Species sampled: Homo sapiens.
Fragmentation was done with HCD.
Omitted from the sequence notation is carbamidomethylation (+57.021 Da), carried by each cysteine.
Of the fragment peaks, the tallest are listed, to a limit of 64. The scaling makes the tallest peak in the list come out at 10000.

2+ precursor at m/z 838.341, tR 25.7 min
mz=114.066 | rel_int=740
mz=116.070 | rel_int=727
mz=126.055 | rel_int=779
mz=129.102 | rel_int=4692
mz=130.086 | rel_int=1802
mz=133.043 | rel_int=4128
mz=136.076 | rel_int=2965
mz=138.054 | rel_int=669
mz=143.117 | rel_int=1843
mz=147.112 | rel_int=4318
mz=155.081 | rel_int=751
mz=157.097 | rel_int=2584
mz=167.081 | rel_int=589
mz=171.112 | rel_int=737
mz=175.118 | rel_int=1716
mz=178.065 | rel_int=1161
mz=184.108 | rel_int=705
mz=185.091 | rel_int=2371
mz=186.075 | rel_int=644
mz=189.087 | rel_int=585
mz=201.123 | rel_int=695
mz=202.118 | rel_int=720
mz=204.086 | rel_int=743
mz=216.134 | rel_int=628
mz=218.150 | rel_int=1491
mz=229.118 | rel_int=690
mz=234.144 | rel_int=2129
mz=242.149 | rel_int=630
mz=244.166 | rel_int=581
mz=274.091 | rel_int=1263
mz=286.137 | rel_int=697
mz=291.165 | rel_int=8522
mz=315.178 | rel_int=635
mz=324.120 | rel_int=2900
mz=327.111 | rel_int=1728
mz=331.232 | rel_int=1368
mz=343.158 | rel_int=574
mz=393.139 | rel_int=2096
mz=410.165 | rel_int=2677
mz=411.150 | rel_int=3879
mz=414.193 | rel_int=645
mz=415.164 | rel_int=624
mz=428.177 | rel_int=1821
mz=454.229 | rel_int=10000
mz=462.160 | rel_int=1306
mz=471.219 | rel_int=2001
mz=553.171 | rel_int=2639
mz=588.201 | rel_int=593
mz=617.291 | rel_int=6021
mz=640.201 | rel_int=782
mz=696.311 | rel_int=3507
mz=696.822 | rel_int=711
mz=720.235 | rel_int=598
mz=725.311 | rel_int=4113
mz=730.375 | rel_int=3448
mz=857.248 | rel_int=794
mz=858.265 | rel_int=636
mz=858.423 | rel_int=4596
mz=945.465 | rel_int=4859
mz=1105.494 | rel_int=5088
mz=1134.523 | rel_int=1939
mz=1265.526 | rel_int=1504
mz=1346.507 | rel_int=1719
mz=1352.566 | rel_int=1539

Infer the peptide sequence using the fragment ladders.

The precursor is at m/z 838.341, its charge is 2+, and its neutral mass is 1674.667 Da.

y ladder (C-terminus first), start = water + proton (19.018):
y1 147.112: +128.094 = K
y2 234.144: +87.032 = S
y3 291.165: +57.021 = G
y4 454.229: +163.064 = Y
y5 617.291: +163.062 = Y
y6 730.375: +113.084 = L/I
y 945.465: +215.090 = tentatively N + T, or Q + S, order unknown
y 1105.494: +160.029 = C(+57.02)
y 1265.526: +160.032 = C(+57.02)
y 1352.566: +87.040 = S
Last y -> MH+ (whole peptide): 323.11 = tentatively C(+57.02) + Y, order unknown

b ions, from the N-terminus, starting at a proton (1.007):
b 324.120: +323.113 = tentatively C(+57.02) + Y, order unknown
b 411.150: +87.030 = S

Reading, N- to C-terminus: [323.113]SCC[215.090]LYYGSK (unresolved stretches are given as masses). L is written for L/I.

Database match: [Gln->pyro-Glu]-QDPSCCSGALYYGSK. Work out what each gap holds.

[Gln->pyro-Glu]-QDP weighs 323.112, for the gap of 323.113.
SGA weighs 215.091, for the gap of 215.090.
The peptide's calculated mass is 1674.665 Da.

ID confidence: near certain, 99%
Peaks accounted for:
y1-H2O	129.10
y1-NH3	130.09
immonium C(cam)	133.04
immonium Y	136.08
y1	147.11
internal-PS-CO	157.10
internal-PS-H2O	167.08
internal-PS	185.09
y2-H2O	216.13
y2	234.14
internal-GAL	242.15
y3	291.17
b3	324.12
b4-H2O	393.14
b4	411.15
y4	454.23
b5-H2O	553.17
y5	617.29
y13++	725.31
y6	730.38
b8-H2O	857.25
y9	945.47
y10	1105.49
y11	1265.53
y12	1352.57